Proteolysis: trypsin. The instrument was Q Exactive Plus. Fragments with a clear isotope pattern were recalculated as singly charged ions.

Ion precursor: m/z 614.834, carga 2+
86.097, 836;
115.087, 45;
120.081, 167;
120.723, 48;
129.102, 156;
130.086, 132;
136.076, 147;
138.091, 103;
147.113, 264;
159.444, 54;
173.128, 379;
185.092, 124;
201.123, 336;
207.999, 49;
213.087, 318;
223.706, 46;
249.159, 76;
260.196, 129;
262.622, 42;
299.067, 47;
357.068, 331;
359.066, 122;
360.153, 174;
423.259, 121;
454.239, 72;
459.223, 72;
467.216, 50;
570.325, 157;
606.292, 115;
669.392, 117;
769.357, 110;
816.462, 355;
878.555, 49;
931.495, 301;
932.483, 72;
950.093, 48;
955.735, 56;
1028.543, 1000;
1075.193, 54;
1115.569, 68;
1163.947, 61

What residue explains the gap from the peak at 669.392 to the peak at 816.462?
Observed 147.070, residue mass 147.068, matched to phenylalanine (F).

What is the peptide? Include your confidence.
#1 ISPDFVFYIK 0.99

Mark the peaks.
ion	m/z
immonium L/I	86.097
immonium F	120.081
y1-H2O	129.102
y1-NH3	130.086
immonium Y	136.076
y1	147.113
a2	173.128
int(SP)	185.092
b2	201.123
int(PD)	213.087
y2	260.196
int(PDF)	360.153
y3	423.259
int(PDFV)	459.223
y4	570.325
int(PDFVF)	606.292
y5	669.392
int(PDFVFY)	769.357
y6	816.462
y7	931.495
y8	1028.543
y9	1115.569